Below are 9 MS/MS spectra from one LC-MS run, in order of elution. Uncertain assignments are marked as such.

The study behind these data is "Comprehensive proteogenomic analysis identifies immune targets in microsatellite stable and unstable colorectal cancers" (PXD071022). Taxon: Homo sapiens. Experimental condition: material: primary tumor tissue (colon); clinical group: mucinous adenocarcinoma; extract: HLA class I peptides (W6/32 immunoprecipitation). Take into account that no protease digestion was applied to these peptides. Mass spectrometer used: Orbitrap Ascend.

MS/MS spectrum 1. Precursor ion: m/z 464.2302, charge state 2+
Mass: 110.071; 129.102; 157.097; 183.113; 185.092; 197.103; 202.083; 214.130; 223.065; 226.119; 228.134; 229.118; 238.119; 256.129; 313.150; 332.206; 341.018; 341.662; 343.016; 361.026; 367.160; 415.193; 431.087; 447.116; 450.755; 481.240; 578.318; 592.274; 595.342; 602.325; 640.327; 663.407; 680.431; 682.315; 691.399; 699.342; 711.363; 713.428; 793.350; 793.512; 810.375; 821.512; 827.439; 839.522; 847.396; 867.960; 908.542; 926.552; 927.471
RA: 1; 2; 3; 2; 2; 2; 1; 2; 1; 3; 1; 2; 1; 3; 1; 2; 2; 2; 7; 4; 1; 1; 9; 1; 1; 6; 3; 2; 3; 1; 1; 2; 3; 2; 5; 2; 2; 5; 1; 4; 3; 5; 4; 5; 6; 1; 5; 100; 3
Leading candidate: SPAPQSNQV
Confidence: 90%
Assignments: 481.240 is b5, 810.375 is b8, 256.129 is b3, 157.097 is a2, 229.118 is y2-NH3, 185.092 is b2, 682.315 is b7, 228.134 is a3, 238.119 is b3-H2O, 793.350 is b8-NH3

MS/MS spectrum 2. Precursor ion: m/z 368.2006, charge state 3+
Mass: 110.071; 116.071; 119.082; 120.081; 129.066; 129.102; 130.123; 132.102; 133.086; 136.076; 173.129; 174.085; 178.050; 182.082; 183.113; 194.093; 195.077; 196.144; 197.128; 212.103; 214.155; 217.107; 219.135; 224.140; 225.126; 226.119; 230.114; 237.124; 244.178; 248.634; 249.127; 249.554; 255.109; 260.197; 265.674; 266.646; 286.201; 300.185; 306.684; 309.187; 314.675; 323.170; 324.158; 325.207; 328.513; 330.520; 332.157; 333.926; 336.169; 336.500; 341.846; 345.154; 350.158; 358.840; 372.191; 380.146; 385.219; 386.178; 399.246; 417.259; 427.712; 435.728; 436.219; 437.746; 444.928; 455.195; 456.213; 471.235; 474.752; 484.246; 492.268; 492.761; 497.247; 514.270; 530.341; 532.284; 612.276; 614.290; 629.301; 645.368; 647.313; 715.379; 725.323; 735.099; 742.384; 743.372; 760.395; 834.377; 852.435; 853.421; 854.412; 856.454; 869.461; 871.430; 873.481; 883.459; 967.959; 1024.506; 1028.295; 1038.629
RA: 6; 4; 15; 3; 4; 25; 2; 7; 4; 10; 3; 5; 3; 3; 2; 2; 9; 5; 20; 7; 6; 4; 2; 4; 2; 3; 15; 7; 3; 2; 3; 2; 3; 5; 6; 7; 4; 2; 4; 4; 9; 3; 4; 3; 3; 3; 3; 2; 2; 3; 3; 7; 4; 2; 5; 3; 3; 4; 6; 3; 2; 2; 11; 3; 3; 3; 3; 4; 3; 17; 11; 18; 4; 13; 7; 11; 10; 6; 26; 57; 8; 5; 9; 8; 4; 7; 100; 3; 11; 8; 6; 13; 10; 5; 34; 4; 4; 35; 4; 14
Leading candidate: TQIDDRNKL
Confidence: 99%
Assignments: 760.395 is y6, 645.368 is y5, 873.481 is y7, 492.761 is y8-NH3++, 230.114 is b2, 514.270 is int DRNK, 856.454 is y7-NH3, 492.268 is y8-H2O++, 314.675 is y5-NH3++, 132.102 is y1, 212.103 is b2-H2O, 530.341 is y4, 743.372 is y6-NH3, 399.246 is int RNK, 265.674 is y4++, 372.191 is y6-NH3++, 260.197 is y2, 386.178 is int DRN, 742.384 is y6-H2O

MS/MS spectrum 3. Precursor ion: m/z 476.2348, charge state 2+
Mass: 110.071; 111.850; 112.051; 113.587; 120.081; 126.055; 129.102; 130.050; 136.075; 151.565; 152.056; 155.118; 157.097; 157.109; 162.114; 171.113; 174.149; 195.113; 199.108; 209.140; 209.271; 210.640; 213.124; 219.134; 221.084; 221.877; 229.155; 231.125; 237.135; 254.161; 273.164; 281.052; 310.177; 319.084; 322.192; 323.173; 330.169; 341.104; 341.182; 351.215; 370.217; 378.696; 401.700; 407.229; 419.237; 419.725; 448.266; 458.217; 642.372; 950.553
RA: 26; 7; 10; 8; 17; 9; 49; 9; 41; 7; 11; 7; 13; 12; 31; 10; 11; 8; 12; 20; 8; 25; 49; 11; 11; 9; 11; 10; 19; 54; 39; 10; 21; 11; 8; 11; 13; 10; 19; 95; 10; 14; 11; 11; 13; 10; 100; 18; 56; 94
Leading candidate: unassigned

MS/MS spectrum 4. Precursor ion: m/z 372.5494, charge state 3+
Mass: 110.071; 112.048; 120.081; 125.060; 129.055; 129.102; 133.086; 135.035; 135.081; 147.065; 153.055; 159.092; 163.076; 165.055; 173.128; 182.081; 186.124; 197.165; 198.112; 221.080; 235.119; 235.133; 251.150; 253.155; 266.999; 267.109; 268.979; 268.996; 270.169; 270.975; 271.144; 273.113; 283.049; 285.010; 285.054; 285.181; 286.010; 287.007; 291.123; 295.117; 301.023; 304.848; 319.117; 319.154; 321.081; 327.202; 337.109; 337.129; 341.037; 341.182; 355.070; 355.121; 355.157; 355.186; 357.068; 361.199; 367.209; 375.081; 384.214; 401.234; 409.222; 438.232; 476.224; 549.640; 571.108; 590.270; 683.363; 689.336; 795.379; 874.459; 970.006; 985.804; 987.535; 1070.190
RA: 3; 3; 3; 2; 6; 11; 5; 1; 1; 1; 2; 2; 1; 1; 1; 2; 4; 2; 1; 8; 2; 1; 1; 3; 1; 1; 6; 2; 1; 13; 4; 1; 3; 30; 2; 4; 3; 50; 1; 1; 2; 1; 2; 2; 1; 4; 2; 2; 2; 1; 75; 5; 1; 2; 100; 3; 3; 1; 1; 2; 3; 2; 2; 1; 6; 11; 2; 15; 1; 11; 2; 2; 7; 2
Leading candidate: KLGKVNDRW
Confidence: 90%
Assignments: 689.336 is y5, 590.270 is y4, 874.459 is y7, 987.535 is y8, 361.199 is y2, 409.222 is y6++, 476.224 is y3, 159.092 is imm(W)

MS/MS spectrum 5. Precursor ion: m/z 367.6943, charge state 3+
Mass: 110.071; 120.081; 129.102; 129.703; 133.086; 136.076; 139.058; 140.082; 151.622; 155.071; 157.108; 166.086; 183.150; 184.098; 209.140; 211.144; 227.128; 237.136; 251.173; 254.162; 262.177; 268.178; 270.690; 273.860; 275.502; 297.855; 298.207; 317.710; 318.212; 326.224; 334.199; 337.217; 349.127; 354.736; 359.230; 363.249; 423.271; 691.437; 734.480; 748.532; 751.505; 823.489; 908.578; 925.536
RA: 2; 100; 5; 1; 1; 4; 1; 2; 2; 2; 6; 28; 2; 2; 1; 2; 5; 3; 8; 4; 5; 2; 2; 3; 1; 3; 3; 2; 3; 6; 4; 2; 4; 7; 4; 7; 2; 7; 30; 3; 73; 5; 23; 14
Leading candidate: unknown

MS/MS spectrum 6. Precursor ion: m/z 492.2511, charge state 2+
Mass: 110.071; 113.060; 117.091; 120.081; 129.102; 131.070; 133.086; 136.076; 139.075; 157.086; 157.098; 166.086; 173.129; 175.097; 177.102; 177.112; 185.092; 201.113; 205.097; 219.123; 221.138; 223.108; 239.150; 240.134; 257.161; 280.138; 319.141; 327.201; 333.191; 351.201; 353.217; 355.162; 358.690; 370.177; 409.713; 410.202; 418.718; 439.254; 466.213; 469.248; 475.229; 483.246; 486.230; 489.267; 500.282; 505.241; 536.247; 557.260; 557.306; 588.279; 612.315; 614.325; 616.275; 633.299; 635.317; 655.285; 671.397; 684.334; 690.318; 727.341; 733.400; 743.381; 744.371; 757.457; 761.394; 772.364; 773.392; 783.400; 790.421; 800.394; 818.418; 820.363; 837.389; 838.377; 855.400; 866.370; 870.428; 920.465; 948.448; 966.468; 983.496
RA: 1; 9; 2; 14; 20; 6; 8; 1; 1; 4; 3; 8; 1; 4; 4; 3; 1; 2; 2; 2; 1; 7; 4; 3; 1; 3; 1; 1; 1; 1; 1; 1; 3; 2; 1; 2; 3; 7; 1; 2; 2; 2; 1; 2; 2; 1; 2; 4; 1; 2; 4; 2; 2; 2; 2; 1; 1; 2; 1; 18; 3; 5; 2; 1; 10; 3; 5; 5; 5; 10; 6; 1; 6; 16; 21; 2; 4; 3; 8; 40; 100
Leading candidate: KQDKGGFGF
Confidence: 99%
Assignments: 983.496 is prec, 855.400 is y8, 727.341 is y7, 838.377 is y8-NH3, 120.081 is imm(F), 761.394 is b7, 166.086 is y1, 223.108 is y2, 837.389 is y8-H2O, 818.418 is b8, 790.421 is a8, 743.381 is b7-H2O, 612.315 is y6, 239.150 is b2-H2O, 733.400 is a7, 240.134 is b2-NH3, 483.246 is prec-H2O++, 370.177 is y3, 205.097 is y2-H2O, 614.325 is b6, 500.282 is b4, 744.371 is b7-NH3, 319.141 is int GGFG, 557.306 is b5, 257.161 is b2, 355.162 is b3-NH3, 409.713 is b8++

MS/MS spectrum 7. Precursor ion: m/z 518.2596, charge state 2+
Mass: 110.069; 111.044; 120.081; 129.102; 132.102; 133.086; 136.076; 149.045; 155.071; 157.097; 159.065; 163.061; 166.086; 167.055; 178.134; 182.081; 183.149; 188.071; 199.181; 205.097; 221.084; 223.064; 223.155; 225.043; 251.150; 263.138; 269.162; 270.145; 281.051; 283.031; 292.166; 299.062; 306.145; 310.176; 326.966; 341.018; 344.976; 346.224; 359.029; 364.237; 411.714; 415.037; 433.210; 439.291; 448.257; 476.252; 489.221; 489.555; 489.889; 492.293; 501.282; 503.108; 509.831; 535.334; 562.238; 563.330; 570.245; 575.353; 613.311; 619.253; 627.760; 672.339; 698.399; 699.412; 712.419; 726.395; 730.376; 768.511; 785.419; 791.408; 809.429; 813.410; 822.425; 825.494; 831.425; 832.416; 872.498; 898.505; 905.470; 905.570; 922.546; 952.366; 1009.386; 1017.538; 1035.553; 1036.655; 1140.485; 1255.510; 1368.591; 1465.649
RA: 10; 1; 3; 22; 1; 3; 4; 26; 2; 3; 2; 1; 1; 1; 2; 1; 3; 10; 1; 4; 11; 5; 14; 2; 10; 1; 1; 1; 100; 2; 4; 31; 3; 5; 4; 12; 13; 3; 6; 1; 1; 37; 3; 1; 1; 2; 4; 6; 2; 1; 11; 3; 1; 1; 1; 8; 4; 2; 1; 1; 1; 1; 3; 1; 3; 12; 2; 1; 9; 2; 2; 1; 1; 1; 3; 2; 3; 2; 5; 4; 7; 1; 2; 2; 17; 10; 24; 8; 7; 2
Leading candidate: KTNESLGTW
Confidence: 85%
Assignments: 205.097 is y1, 306.145 is y2, 831.425 is b8, 476.252 is y4, 730.376 is b7, 813.410 is b8-H2O
Probably mixed in: HILGAAYKY, 2+, precursor 518.29. Ions: 182.081 is y1, 251.150 is b2, 310.176 is y2, 364.237 is b3, 492.293 is b5, 563.330 is b6, 672.339 is y6, 726.395 is b7, 785.419 is y7, 898.505 is y8

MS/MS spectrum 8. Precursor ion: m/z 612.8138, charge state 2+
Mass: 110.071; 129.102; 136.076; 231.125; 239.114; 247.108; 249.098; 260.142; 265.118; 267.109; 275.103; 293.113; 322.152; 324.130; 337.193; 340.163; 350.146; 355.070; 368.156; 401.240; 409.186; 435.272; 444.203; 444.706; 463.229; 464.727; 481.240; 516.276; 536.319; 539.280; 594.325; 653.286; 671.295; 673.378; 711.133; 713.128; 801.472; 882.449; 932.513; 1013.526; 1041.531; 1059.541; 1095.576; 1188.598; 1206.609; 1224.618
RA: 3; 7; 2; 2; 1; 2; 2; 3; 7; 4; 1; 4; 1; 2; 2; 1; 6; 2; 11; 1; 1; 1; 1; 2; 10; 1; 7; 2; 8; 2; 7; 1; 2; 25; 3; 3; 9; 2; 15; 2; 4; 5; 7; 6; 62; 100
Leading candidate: EYMKHTRLF
Confidence: 99%
Assignments: 1224.618 is prec, 673.378 is y5, 932.513 is y7, 801.472 is y6, 536.319 is y4, 1095.576 is y8, 265.118 is a2, 1059.541 is b8, 1041.531 is b8-H2O, 293.113 is b2, 110.071 is imm(H), 136.076 is imm(Y), 337.193 is y5++, 671.295 is b5-H2O, 435.272 is y3, 275.103 is b2-H2O, 401.240 is y6++, 464.727 is b7-H2O++

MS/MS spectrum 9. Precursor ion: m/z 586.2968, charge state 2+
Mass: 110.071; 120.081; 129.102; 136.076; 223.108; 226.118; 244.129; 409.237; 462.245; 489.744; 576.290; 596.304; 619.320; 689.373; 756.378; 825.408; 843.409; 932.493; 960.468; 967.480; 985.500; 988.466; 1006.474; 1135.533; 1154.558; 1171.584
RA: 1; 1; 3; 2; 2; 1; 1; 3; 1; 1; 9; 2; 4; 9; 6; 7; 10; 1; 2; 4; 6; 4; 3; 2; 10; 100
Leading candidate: (pyro)-QQDKLNTRW
Confidence: 90%
Assignments: 1171.584 is prec, 689.373 is y5, 576.290 is y4, 409.237 is y6++, 596.304 is b5, 462.245 is y3, 932.493 is y7